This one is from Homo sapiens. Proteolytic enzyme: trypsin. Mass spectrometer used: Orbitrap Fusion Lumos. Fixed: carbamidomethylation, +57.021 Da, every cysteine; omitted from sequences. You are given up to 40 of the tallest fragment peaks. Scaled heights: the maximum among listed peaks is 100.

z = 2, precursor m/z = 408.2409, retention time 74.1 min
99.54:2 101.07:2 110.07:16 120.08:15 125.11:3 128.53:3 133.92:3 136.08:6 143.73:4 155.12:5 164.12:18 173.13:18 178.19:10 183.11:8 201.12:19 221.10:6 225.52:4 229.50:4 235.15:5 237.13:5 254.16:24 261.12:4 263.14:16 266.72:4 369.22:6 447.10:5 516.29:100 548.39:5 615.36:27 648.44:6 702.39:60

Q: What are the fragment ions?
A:
ion	m/z
y2 +PF	263.14
y4 +PR	516.29
y5 +V	615.36
y6 +S	702.39
b2 +LS	201.12
b2-H2O	183.11
a2	173.13
internal-PR	254.16
immonium F	120.08

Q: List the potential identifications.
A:
  LSVPRPF, fairly confident, 95%

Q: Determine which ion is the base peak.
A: m/z 516.29 is y4: the last 4 residues (PRPF), charge 1+.

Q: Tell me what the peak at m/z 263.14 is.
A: Ion y2 is the peak at m/z 263.14: the last 2 residues (PF), charge 1+.

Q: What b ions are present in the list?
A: b2.

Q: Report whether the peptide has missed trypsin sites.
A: No missed sites.